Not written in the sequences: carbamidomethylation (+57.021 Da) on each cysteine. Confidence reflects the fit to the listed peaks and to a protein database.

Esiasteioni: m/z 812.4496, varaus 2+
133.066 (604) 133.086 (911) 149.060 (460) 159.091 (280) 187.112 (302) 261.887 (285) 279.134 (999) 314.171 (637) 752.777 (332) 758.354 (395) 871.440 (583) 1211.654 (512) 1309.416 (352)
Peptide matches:
  AEIVLNILTTM[+15.9949]FSR: very likely
Modifications: oxidation on M11
Elemental formula: C72H122N18O22S
Share of listed intensity explained: 32%
Bond coverage: 4 of 13
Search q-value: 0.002
Protein: Phenylalanine--tRNA ligase beta subunit (FRS1, P15624)
Position in protein: 252-265
Species: Saccharomyces cerevisiae
Precursor neutral mass: 1622.885 Da
Fragment matches:
133.066 (604)(?) 133.086 (911)(?) 149.060 (460)(?) 159.091 (280)(?) 187.112 (302)(?) 261.887 (285)(?) 279.134 (999)(?) 314.171 (637)(b3+) 752.777 (332)(?) 758.354 (395)(y6+) 871.440 (583)(y7+) 1211.654 (512)(y10+) 1309.416 (352)(?)

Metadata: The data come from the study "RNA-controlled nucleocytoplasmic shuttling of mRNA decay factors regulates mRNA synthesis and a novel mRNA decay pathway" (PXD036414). The sample is from Saccharomyces cerevisiae. Digested with trypsin. Instrument used: Q Exactive. Fragmentation used: HCD.